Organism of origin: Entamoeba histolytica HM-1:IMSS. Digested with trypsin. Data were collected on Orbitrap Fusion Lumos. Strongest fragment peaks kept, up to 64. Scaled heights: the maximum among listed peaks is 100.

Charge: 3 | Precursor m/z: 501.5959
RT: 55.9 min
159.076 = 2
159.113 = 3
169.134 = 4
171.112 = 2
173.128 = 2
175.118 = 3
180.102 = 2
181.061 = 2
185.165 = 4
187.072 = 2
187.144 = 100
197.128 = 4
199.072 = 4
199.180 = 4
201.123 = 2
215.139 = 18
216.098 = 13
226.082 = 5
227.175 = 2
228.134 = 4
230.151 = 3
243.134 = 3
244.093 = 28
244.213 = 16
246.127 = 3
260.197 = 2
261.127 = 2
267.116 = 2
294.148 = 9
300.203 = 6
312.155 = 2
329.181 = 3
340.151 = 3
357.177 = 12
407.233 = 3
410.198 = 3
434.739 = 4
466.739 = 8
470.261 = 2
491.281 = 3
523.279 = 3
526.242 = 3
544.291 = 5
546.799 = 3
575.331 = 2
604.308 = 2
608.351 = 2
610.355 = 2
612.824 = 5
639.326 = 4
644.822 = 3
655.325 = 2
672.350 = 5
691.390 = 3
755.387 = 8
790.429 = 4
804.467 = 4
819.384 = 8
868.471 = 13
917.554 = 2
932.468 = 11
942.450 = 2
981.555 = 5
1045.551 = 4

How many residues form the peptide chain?
Residue count: 12.

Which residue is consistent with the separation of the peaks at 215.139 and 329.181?
The gap is 114.042, which matches asparagine (N), residue mass 114.043.

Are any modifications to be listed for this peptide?
The answer is yes: oxidation on M7 and oxidation on M11.

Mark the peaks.
187.144 -> a2 | 197.128 -> b2-H2O | 199.180 -> int. IL-CO | 215.139 -> b2 | 216.098 -> int. NE-CO | 226.082 -> int. NE-H2O | 227.175 -> int. IL | 228.134 -> int. LN | 230.151 -> y2-CH4SO | 243.134 -> int. EI | 244.093 -> int. NE | 261.127 -> int. LM(ox) | 294.148 -> y2 | 312.155 -> b3-NH3 | 329.181 -> b3 | 357.177 -> int. LNE | 407.233 -> y3 | 410.198 -> y6^2 | 434.739 -> y7-CH4SO^2 | 466.739 -> y7^2 | 470.261 -> int. LNEI | 491.281 -> y8-CH4SO^2 | 523.279 -> y8^2 | 526.242 -> int. LM(ox)QH | 544.291 -> y4 | 608.351 -> y5-CH4SO | 612.824 -> y10-CH4SO^2 | 644.822 -> y10^2 | 655.325 -> y5-NH3 | 672.350 -> y5 | 755.387 -> y6-CH4SO | 819.384 -> y6 | 868.471 -> y7-CH4SO | 932.468 -> y7 | 981.555 -> y8-CH4SO | 1045.551 -> y8

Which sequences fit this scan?
TLNEILM(ox)QHIM(ox)K, secure

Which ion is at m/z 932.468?
The peak at m/z 932.468 belongs to y7, i.e. the last 7 residues (LMQHIMK), charge 1+.

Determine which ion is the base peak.
The m/z 187.144 peak is a2, meaning the first 2 residues (TL), charge 1+, minus CO.